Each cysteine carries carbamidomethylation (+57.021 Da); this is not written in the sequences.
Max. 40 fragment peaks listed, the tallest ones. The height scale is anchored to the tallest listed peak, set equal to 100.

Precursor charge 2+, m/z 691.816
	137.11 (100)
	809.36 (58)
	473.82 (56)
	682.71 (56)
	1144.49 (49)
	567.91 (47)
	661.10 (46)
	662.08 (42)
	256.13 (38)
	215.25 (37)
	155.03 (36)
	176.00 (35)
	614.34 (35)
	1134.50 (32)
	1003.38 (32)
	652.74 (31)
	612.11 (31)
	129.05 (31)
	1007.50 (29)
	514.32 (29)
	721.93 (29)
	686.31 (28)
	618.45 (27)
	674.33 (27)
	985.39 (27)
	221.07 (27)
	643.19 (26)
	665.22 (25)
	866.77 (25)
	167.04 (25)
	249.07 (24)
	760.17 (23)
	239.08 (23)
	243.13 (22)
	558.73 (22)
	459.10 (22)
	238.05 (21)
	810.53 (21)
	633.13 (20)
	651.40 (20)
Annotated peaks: y1 at 155.03, y2 at 256.13, y4 at 514.32, y5 at 651.40, y7 at 809.36, y8^2 at 473.82, y9 at 1003.38, y10 at 1134.50, y10^2 at 567.91, y11^2 at 618.45, b2 at 249.07, b6 at 661.10, y1-H2O at 137.11, y2-H2O at 238.05, y2-NH3 at 239.08, y9-H2O at 985.39, y10-H2O^2 at 558.73, b6-H2O at 643.19, a2 at 221.07, parent-H2O^2 at 682.71, y7 13C at 810.53
Interpretation: FTMGHSAHEETK(+8.01)
Confidence: 99%
Order taken from the database: none

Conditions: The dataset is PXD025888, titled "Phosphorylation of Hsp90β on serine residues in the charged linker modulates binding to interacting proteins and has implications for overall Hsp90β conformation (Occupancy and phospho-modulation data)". Species: Homo sapiens. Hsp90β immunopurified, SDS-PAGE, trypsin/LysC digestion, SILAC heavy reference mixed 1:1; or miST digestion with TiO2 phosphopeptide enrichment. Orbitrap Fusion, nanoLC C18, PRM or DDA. MS used: Orbitrap Fusion. The fragment scans are low resolution (about ±0.5 m/z).